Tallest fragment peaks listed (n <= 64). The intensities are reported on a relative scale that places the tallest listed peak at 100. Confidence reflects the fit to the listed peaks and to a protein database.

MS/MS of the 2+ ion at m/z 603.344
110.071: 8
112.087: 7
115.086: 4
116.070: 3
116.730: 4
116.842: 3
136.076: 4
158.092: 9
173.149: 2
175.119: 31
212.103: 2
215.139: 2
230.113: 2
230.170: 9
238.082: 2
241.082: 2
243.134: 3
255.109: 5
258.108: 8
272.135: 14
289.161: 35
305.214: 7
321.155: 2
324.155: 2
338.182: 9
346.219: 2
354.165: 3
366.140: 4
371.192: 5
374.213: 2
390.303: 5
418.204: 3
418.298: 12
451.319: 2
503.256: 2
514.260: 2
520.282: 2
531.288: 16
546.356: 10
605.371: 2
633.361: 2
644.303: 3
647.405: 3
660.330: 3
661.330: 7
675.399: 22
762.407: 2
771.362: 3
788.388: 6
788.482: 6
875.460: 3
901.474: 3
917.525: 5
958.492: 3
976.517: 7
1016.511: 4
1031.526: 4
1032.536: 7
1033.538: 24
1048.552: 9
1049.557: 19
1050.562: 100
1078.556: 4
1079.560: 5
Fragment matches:
y_2	289.161
y_1	175.119
b_3	675.399
y_4	531.288
y_2-NH3	272.135
b_1	418.298
b_2	546.356
y_1-NH3	158.092
intact tag	305.214
imm R-NH3	112.087
b_4	788.482
y_6	788.388
internal QEL	371.192
b_5	917.525
a_1	390.303
y_5	660.330
a_3	647.405
y_3	418.204
y_6-NH3	771.362
y_4-NH3	514.260
ID: (+304.21)-LQELENR
Confidence: confident
Elemental formula: C45[13C]7H89N13[15N]2O17
Calculated monoisotopic mass: 1204.6736 Da
Share of listed intensity explained: 41%
Protein: Nesprin-2 (SYNE2, Q8WXH0)
Measured neutral mass: 1204.673 Da

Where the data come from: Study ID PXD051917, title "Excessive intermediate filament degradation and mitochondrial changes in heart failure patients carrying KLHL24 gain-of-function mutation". Sample: Homo sapiens. Proteolytic enzyme: trypsin. How were the spectra acquired? On Orbitrap Exploris 480, using HCD.